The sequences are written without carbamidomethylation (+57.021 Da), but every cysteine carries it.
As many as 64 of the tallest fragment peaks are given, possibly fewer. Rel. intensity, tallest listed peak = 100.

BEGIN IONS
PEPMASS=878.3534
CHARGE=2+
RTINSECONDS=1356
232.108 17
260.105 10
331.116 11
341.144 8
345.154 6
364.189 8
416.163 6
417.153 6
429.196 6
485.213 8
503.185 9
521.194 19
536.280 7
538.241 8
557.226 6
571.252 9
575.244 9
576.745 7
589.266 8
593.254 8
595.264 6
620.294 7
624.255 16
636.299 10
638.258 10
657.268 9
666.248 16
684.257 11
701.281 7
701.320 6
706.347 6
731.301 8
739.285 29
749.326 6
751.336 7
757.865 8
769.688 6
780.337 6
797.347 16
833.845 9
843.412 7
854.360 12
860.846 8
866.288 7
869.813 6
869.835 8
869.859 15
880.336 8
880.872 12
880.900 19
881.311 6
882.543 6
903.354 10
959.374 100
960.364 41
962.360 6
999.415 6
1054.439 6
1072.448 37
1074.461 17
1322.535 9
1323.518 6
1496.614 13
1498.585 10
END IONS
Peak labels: y5 (624.255) | y6 (739.285) | y8 (959.374) | y9 (1072.448) | y11 (1322.535) | y13 (1496.614) | b2 (260.105) | b5 (521.194) | b6 (684.257) | b7 (797.347) | b8 (854.360) | y9-H2O (1054.439) | b4-H2O (416.163) | b5-H2O (503.185) | b6-H2O (666.248) | b9-H2O (999.415) | a2 (232.108) | prec-NH3 2+ (869.859)
Putative IDs:
- CVSSSYLGYDCTTDK, 99%
Calculated mass: 1754.7128 Da | Mass error: -11.7 ppm | Explained intensity: 47% | Residues whose order the peaks leave open: C1-V2, C11-K15

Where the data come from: Sample details: organism: Macaca fascicularis; material: sperm. Proteolytic enzyme: trypsin. Spectra were acquired on timsTOF Pro.